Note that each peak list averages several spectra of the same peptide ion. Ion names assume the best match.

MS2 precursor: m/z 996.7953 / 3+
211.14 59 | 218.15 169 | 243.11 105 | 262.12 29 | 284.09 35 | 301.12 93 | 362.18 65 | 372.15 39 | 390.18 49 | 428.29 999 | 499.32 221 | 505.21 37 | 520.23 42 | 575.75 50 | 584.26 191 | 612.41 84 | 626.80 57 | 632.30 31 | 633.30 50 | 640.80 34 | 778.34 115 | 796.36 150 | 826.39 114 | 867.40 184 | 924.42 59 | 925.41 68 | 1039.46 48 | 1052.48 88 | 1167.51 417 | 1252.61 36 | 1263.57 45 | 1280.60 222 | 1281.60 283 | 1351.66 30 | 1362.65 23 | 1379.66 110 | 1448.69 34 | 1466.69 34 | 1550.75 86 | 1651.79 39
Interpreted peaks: 218.15 y2 +AK | 428.29 y4 +PL | 499.32 y5 +A | 612.41 y6 +L | 243.11 b3 +GAN | 390.18 b4 +F | 505.21 b5 +D | 633.30 b6 +K | 796.36 b7 +Y | 867.40 b8 +A | 924.42 b9 +G | 1052.48 b10 +Q | 1167.51 b11 +D | 584.26 b11^2 | 1280.60 b12 +I | 640.80 b12^2 | 1379.66 b13 +V | 1466.69 b14 +S | 826.39 b16^2 +NA | 575.75 b11-17^2 | 1263.57 b12-17 | 1362.65 b13-17 | 1448.69 b14-18 | 362.18 a4 | 1252.61 a12 | 1351.66 a13 | 211.14 internal-PL | 262.12 internal-NF | 301.12 internal-GQD | 372.15 internal-AGQD | 1281.60 b12 iso1
Best candidate: GANFDKYAGQDIVSNASC(+58.01)TTNC(+58.01)LAPLAK
Match confidence: confident
Alternative assignments: none in contention
Calculated mass: 2987.3641 Da | Explained intensity: 89% | Bonds covered: 17 of 27 | Source protein: Glyceraldehyde-3-phosphate dehydrogenase A (gapA, P0A9B2)

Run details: The sample analysed here came from Escherichia coli. Frag. method: HCD.